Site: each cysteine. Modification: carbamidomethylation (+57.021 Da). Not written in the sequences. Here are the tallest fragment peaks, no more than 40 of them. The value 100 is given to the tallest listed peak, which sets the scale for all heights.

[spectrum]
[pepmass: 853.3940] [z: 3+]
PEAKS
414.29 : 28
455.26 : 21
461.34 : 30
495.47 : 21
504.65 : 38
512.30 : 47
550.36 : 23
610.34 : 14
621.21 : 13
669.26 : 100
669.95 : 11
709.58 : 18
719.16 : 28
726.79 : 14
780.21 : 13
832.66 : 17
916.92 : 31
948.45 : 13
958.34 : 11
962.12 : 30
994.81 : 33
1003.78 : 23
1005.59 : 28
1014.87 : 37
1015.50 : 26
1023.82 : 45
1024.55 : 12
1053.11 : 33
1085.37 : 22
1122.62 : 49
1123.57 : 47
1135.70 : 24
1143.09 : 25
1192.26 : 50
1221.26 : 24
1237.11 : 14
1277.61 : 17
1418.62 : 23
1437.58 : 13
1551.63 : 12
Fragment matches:
455.26: y3 +S[+79.9663]LR
512.30: y4 +G
504.65: y9++
1122.62: y10 +D
669.26: b13++
719.16: b14++ +V
1551.63: b15 +D
916.92: b18++ +PLA
1023.82: b20++ +TL
414.29: y4-H3PO4
1418.62: b14-H2O
832.66: b17-H3PO4++
1003.78: b21-H3PO4++
Ranking: {"EWQAGS[+79.9663]LGSGANVVDPLATLGS[+79.9663]LR": 0.60, "EWQAGSLGS[+79.9663]GANVVDPLATLGS[+79.9663]LR": 0.20, "another sequence or form": 0.20}
Precursor neutral mass: 2557.160 Da

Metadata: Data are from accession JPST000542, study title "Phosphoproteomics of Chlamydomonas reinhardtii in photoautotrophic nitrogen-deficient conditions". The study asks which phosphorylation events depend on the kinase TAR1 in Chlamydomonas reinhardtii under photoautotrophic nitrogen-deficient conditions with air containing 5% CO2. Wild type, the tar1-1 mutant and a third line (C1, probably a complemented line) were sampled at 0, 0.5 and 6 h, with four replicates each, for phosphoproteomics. The sample: organism: Chlamydomonas reinhardtii; material: cells; genotype: tar1-1 mutant; medium: photoautotrophic, nitrogen-deficient, air with 5% CO2. The protease here was trypsin. The peptides were measured on LTQ Orbitrap. The fragment scans are low resolution (about ±0.5 m/z).